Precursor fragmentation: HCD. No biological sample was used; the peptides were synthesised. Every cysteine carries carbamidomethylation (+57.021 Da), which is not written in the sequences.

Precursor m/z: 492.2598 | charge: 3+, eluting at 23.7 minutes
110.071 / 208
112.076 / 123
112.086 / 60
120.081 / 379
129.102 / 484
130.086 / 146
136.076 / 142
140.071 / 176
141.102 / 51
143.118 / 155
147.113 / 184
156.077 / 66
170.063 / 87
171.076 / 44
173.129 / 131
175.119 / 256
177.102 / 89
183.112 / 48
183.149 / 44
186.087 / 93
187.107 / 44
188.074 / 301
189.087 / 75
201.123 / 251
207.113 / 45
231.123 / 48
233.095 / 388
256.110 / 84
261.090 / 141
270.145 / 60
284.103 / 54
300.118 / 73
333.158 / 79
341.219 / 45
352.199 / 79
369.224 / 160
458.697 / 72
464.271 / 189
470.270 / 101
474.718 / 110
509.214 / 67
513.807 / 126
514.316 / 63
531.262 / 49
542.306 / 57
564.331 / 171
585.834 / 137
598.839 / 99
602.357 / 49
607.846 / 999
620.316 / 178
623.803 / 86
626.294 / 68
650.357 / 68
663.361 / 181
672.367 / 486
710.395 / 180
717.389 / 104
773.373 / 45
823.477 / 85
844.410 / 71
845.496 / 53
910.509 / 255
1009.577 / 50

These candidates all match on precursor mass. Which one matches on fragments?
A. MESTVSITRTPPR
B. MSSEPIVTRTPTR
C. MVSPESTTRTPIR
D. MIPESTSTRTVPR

A.

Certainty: 99%
Fragment assignments: immonium R-NH3 = 112.086 | internal ST-H2O = 171.076 | internal TV-CO = 173.129 | y1 = 175.119 | internal TV-H2O = 183.112 | internal VS = 187.107 | internal ST = 189.087 | internal TV = 201.123 | a2 = 233.095 | b2 = 261.090 | y3-NH3 = 352.199 | y3 = 369.224 | y8++ = 464.271 | y4 = 470.270 | y9++ = 513.807 | y10++ = 564.331 | y11-H2O++ = 598.839 | y11++ = 607.846 | y12-H2O++ = 663.361 | y12++ = 672.367 | y6-NH3 = 710.395 | y7-NH3 = 823.477 | y8-NH3 = 910.509 | y9-NH3 = 1009.577